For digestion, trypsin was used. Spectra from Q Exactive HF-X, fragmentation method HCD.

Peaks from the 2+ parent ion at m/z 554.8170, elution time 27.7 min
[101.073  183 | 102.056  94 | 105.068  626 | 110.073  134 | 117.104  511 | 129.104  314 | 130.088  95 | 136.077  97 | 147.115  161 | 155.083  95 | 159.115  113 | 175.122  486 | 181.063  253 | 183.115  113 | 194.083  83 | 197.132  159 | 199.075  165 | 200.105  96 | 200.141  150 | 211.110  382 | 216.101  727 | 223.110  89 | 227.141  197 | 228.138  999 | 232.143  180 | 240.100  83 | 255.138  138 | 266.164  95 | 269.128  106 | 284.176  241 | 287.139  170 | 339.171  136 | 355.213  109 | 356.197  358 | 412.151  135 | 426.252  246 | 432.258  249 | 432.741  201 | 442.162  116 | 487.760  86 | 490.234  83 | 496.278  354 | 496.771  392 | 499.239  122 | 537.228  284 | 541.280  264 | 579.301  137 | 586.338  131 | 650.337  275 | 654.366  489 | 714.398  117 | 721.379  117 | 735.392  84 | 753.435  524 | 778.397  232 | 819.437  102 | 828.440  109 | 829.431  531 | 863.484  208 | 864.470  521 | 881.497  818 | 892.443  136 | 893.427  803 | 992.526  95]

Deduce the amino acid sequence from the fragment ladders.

Neutral precursor mass: 1107.619 Da, from m/z 554.8170 at charge 2+.

Take water plus a proton (19.018) as the start and read the y series from the C-terminus:
y1 147.115: +128.097 = K
y2 284.176: +137.061 = H
y3 355.213: +71.037 = A
y4 426.252: +71.039 = A
y5 541.280: +115.028 = D
y6 654.366: +113.086 = L/I
y7 753.435: +99.069 = V
y8 881.497: +128.062 = Q
Between the last y ion and the whole peptide (MH+): 227.13 = a gap that could be A + R, or L/I + N, or Q + V

b series (read from the N-terminus; start 1.007, a proton):
b2 228.138: +227.131 = a gap that could be A + R, or L/I + N, or Q + V
b3 356.197: +128.059 = Q

That gives [227.131 Da]QVLDAAHK; these steps do not settle the rest. L is written for L/I.

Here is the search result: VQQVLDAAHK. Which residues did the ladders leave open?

227.131: VQ, 227.127 by calculation
Calculated mass 1107.604 Da; observed 1107.619 Da.

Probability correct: 99%
Assigned peaks:
- 147.115: y1
- 284.176: y2
- 355.213: y3
- 426.252: y4
- 541.280: y5
- 654.366: y6
- 753.435: y7
- 881.497: y8
- 228.138: b2
- 356.197: b3
- 129.104: y1-H2O
- 130.088: y1-NH3
- 266.164: y2-H2O
- 863.484: y8-H2O
- 864.470: y8-NH3
- 432.741: y8-NH3++
- 992.526: y9-NH3
- 496.278: y9-H2O++
- 496.771: y9-NH3++
- 211.110: b2-NH3
- 339.171: b3-NH3
- 200.141: a2
- 101.073: imm Q
- 110.073: imm H